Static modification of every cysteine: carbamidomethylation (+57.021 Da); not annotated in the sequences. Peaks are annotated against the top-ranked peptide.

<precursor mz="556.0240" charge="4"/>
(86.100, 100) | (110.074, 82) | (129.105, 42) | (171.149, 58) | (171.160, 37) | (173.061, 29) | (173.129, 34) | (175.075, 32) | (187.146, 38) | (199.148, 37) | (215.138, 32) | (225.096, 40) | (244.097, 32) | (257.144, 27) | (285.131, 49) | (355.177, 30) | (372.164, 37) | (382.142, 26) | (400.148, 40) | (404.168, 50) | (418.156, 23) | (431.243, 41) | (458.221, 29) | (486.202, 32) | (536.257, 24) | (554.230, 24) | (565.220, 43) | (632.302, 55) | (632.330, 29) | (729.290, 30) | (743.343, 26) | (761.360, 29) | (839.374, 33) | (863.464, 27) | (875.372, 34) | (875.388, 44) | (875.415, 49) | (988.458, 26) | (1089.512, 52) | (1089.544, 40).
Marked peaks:
431.243 y(3)
761.360 y(7)
875.388 y(8)
1089.544 y(10)
743.343 y(7)-H2O
536.257 y(10)-H2O++
171.149 a(2)
372.164 internal-SHF
110.074 imm. H
Rank 1: VVSSDGATTNSITLNEGGSHFK - 60%

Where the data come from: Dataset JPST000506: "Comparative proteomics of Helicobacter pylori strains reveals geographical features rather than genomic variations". Recorded for this sample: organism: Helicobacter pylori. Digestion protease: trypsin.